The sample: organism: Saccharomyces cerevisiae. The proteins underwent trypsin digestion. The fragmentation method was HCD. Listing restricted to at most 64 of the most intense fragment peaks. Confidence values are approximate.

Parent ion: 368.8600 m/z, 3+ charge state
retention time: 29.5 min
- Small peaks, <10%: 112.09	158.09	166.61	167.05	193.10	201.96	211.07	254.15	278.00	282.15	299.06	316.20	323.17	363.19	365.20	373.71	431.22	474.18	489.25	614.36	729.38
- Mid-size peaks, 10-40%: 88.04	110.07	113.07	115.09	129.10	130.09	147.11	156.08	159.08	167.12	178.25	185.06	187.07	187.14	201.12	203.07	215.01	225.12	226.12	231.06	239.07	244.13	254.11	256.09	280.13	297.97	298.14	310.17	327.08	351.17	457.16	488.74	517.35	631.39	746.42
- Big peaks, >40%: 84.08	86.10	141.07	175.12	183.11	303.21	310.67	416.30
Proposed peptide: KDDDNTLKR
Confidence: very strong
Alternatives: none
Molecular formula: C44H77N15O18
Calculated monoisotopic mass: 1103.5571 Da
Matched intensity: 37%
Bonds covered: 8 of 8
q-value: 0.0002
Peaks accounted for: {"84.08": "immonium K-NH3", "86.10": "immonium L/I", "88.04": "immonium D", "112.09": "immonium R-NH3", "158.09": "y1-NH3", "175.12": "y1", "226.12": "b2-H2O", "244.13": "b2", "303.21": "y2", "316.20": "y5^2", "363.19": "prec-NH3^3", "365.20": "y6-NH3^2", "373.71": "y6^2", "416.30": "y3", "431.22": "y7^2", "457.16": "b4-NH3", "474.18": "b4", "488.74": "y8^2", "517.35": "y4", "614.36": "y5-NH3", "631.39": "y5", "729.38": "y6-NH3", "746.42": "y6"}